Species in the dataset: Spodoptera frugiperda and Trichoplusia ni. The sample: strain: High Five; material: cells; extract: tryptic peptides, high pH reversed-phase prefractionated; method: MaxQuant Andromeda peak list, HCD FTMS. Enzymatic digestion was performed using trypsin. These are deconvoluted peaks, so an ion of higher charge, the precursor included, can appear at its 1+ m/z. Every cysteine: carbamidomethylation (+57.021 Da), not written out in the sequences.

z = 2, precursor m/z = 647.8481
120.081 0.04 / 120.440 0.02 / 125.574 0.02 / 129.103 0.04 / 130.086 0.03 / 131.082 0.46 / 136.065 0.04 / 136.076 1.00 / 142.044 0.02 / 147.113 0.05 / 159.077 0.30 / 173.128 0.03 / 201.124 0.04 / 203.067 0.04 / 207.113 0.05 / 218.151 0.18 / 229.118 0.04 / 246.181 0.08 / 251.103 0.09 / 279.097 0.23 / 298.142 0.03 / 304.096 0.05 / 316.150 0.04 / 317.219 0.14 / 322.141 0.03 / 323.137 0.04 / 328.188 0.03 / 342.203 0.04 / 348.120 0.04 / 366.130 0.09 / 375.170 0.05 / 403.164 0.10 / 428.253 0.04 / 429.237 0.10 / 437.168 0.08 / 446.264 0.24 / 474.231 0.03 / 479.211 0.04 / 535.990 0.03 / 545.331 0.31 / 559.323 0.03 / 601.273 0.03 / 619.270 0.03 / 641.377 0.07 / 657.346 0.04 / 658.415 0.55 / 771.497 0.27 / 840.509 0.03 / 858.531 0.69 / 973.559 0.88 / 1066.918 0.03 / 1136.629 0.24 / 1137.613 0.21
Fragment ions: {"Imm-Y": 136.076, "y_9": 973.559, "y_8": 858.531, "y_6": 658.415, "a_2": 131.082, "y_5": 545.331, "b_2": 159.077, "y_7": 771.497, "y_10": 1136.629, "y_4": 446.264, "YD internal": 279.097, "y_2": 218.151, "y_3": 317.219, "y_4-NH3": 429.237, "YD-CO internal": 251.103, "YDS internal": 366.130, "b_4": 437.168, "y_1": 147.113, "YDSL internal": 479.211, "VE internal": 229.118, "y_2-NH3": 201.124, "y_4-H2O": 428.253, "IVE internal": 342.203, "DS internal": 203.067, "DSL internal": 316.150, "y_1-H2O": 129.103, "YDS-H2O internal": 348.120, "b_6-H2O": 619.270, "DSL-H2O internal": 298.142, "b_3": 322.141, "VEV internal": 328.188, "y_1-NH3": 130.086}
Peptide call: SAYDSLIVEVAK
Estimated probability: 99%
Formula: C58H95N13O20 | Precursor mass error: +0.0 ppm | Bond coverage: 10 of 11 | Precursor neutral mass: 1293.682 Da